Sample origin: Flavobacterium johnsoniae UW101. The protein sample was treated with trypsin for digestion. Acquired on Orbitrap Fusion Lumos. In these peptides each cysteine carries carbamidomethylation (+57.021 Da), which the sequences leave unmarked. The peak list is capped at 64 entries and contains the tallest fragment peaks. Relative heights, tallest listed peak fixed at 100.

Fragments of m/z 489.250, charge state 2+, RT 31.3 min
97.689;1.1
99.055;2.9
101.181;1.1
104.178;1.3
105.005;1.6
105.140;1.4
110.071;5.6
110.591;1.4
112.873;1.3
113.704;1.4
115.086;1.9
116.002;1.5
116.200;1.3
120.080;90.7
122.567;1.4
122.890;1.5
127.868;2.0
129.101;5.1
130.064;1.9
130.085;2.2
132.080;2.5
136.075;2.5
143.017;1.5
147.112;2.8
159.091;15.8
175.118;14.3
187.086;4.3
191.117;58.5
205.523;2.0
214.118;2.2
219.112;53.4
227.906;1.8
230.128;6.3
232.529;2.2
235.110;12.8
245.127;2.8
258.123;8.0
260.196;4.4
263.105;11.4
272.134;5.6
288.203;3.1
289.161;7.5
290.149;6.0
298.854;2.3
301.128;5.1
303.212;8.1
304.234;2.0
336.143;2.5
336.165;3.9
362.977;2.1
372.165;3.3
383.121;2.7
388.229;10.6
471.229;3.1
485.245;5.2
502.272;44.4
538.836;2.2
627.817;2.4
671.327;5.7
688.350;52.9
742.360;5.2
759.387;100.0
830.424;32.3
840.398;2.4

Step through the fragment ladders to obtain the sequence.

With a charge of 2+, the precursor at m/z 489.250 amounts to 976.485 Da as a neutral molecule.

y series, read from the C-terminus, beginning at water plus a proton (19.018):
y1 175.118: +156.100 = R
y2 289.161: +114.043 = N
y3 388.229: +99.068 = V
y4 502.272: +114.043 = N
y5 688.350: +186.078 = W
y6 759.387: +71.037 = A
y7 830.424: +71.037 = A
What is left from the last y ion to MH+: 147.07 = F

b series, read from the N-terminus, beginning at a proton (1.007):
b2 219.112: +218.105 = a mass that would fit A + F
b3 290.149: +71.037 = A

Matched to FAAWNVNR, 976.488 Da calc.

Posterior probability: 99%
Assigned peaks: 120.080 Imm-F, 159.091 Imm-W, 175.118 y1, 191.117 a2, 214.118 int NV, 219.112 b2, 230.128 int AW-CO, 258.123 int AW, 289.161 y2, 290.149 b3, 301.128 int WN, 336.165 y5-NH3++, 372.165 int AWN, 388.229 y3, 485.245 y4-NH3, 502.272 y4, 671.327 b6-H2O, 688.350 y5, 742.360 y6-NH3, 759.387 y6, 830.424 y7